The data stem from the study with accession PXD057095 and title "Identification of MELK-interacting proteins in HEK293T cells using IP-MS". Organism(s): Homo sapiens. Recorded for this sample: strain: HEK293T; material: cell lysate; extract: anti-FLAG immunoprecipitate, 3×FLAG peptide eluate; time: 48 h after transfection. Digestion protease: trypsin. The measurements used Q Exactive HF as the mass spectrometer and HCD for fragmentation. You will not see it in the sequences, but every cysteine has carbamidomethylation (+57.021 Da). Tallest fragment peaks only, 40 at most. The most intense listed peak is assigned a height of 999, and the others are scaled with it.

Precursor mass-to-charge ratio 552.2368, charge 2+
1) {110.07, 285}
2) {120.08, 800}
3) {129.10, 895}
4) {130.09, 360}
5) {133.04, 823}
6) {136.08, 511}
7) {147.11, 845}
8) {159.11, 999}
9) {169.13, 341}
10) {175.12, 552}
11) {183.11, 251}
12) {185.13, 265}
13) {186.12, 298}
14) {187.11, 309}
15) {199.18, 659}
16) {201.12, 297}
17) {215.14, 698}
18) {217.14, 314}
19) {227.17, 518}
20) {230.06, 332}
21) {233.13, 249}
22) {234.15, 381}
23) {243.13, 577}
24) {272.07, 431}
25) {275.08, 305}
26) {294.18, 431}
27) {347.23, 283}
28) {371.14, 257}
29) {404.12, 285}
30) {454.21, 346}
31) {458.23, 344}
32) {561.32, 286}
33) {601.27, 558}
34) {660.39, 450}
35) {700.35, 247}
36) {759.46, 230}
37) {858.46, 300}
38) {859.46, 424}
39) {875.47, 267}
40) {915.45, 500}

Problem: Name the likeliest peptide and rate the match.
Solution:
* CNEVFCFK - very high, 99%

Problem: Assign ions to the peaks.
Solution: imm F 120.08, y1-H2O 129.10, y1-NH3 130.09, a1 133.04, y1 147.11, b2 275.08, y2 294.18, b3 404.12, y3 454.21, y5 700.35